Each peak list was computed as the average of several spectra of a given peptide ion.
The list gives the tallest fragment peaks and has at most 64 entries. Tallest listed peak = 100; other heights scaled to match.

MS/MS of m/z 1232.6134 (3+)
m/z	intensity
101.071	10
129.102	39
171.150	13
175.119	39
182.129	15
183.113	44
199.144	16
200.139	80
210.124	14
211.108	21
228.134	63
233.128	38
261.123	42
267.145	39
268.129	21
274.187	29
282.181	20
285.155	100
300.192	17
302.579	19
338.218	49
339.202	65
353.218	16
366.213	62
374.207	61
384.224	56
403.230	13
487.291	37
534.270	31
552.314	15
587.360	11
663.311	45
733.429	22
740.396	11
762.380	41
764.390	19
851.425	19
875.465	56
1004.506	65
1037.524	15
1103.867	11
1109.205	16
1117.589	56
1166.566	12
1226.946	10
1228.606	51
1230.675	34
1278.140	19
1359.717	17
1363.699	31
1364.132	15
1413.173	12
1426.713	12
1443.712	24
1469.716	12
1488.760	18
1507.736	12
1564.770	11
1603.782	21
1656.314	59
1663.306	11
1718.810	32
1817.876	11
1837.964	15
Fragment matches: 101.071 [a1], 175.119 [y1], 200.139 [a2], 210.124 [b2-H2O], 211.108 [b2-NH3], 228.134 [b2], 233.128 [internal PY-CO], 261.123 [internal PY], 267.145 [b3-H2O], 268.129 [b3-NH3], 274.187 [y2], 285.155 [b3], 353.218 [internal VGVP], 366.213 [b4-H2O], 374.207 [internal PYI], 384.224 [b4], 403.230 [y3], 487.291 [internal PYII], 534.270 [y4], 663.311 [y5], 733.429 [internal PYIIVF], 740.396 [b7-NH3], 762.380 [y6], 875.465 [y7], 1004.506 [y8], 1117.589 [y9], 1226.946 [precursor-NH3+++], 1230.675 [y10], 1359.717 [y11], 1364.132 [y22++], 1488.760 [y12], 1603.782 [y13], 1718.810 [y14], 1817.876 [y15]
Likeliest peptide: QVGVPYIIVFLN[+0.9840]KC[+57.0215]DMVDDEELLELVEMEVR
How sure: 99%
Elemental formula: C164H263N37O53S3
Monoisotopic mass: 3694.8184 Da
Backbone bonds with an ion: 19 of 30
Order not shown by the fragments: Q1-V2, P5-V9, F10-M16

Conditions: The sample derives from Escherichia coli. The technique used to fragment the peptides was HCD.